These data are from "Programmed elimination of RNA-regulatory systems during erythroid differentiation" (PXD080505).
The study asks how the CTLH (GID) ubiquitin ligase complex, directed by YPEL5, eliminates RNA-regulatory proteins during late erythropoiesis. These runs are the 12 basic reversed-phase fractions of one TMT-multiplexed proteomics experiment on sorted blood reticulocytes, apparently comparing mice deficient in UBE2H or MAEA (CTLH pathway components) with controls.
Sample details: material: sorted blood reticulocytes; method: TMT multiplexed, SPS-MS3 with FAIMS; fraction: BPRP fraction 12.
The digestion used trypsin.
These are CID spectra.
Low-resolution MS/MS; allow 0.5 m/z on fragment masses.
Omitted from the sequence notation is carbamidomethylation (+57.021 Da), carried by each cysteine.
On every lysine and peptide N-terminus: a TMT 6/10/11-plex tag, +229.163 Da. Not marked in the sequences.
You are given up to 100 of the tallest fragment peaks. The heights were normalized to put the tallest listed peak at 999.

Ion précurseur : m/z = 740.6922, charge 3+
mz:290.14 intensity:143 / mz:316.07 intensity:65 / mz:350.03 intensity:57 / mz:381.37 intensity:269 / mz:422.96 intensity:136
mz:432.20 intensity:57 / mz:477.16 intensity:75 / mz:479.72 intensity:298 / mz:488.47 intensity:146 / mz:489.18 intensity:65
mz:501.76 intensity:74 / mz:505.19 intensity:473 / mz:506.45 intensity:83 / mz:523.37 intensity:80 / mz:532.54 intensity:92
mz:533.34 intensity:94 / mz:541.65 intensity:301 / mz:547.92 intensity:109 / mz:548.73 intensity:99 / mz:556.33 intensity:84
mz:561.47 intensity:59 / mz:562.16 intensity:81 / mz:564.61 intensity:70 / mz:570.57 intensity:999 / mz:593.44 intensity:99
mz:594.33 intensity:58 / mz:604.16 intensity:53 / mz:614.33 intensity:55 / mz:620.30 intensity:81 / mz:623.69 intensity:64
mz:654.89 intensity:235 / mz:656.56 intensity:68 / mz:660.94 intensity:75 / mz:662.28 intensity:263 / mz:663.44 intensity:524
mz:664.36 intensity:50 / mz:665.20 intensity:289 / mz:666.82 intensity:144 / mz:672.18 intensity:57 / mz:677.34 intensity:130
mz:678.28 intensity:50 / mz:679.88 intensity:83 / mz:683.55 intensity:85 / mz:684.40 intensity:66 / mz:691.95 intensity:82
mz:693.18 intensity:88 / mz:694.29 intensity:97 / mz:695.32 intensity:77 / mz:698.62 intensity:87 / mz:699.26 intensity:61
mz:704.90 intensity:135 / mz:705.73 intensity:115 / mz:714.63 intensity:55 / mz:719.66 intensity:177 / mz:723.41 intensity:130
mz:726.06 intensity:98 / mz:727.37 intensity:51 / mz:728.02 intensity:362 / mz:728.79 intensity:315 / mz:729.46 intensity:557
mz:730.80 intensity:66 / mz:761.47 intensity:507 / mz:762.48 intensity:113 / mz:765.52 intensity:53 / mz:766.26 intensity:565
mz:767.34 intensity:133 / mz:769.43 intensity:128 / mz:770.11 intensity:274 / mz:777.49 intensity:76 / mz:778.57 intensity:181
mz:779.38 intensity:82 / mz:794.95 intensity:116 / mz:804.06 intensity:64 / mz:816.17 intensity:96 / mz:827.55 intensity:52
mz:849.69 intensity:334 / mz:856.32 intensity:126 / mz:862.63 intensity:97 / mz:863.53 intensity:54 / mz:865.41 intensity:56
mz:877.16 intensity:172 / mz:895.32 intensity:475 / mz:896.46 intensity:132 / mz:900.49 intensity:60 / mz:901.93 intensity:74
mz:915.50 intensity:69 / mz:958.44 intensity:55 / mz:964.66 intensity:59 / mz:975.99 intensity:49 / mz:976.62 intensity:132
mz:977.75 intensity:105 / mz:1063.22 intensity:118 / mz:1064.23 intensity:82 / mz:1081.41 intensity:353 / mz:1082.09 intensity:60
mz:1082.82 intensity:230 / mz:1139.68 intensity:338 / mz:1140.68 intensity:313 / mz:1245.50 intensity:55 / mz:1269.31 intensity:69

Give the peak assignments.
290.14 -> y2+ +DR; 505.19 -> y4+ +SQ; 665.20 -> y5+ +C; 766.26 -> y6+ +T; 895.32 -> y7+ +E; 1081.41 -> y8+ +W; 541.65 -> y8++; 679.88 -> y10++ +NY; 662.28 -> b4+; 761.47 -> b5+ +V; 862.63 -> b6+ +T; 976.62 -> b7+ +N; 1139.68 -> b8+ +Y; 570.57 -> b8++; 663.44 -> b9++ +W; 728.02 -> b10++ +E; 778.57 -> b11++ +T; 901.93 -> b13++ +CS; 958.44 -> b7-H2O+; 769.43 -> b11-H2O++; 762.48 -> b5+ iso1; 767.34 -> y6+ iso1; 863.53 -> b6+ iso1; 896.46 -> y7+ iso1; 977.75 -> b7+ iso1

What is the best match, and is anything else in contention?
ATFIVTNYWETCSQDR (very high)